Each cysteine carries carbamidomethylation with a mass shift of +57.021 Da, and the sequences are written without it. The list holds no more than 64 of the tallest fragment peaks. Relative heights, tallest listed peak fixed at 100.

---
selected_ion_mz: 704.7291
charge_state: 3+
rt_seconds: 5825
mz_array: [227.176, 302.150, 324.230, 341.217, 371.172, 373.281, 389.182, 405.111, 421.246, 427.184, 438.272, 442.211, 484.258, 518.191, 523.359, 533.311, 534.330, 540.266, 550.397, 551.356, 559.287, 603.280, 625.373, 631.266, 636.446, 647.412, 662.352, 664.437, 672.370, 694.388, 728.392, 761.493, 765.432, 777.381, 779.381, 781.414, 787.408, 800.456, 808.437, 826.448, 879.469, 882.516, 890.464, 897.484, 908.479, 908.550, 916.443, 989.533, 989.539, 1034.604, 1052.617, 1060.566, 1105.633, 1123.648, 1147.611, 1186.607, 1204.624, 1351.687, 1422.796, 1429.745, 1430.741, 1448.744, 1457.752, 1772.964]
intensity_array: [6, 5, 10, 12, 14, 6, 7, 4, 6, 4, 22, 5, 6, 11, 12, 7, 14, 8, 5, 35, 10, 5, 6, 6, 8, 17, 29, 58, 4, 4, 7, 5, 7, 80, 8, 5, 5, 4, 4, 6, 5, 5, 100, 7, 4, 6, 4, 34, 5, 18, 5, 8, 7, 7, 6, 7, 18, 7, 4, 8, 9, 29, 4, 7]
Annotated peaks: {"227.176": "b2", "302.150": "int. PFG", "324.230": "int. PIL", "341.217": "b3", "373.281": "y3", "389.182": "int. PFGS", "421.246": "b4-NH3", "438.272": "b4", "518.191": "int. LDEC", "523.359": "a5", "533.311": "y4", "534.330": "b5-NH3", "551.356": "b5", "559.287": "int. PFGSAV", "625.373": "int. PILPFG", "636.446": "a6", "647.412": "b6-NH3", "662.352": "y5", "664.437": "b6", "761.493": "b7", "777.381": "y6", "781.414": "y14(2+)", "890.464": "y7", "908.550": "b8", "989.533": "y8", "1034.604": "b10-H2O", "1052.617": "b10", "1060.566": "y9", "1105.633": "b11-H2O", "1123.648": "b11", "1147.611": "y10", "1186.607": "y11-H2O", "1204.624": "y11", "1351.687": "y12", "1430.741": "y13-H2O", "1448.744": "y13"}
Peptide candidates:
  LLNPILPFGSAVLDECLLK | toss-up
  ILNPILPFGSAVLDECLLK | toss-up
Mass alone cannot separate the I and L versions.

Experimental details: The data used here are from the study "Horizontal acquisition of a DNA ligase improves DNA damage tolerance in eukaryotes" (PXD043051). Sampled organism(s): Adineta vaga. Recorded for this sample: material: whole animal soluble protein extract. Proteolytic enzyme: trypsin. These spectra were measured on timsTOF Pro.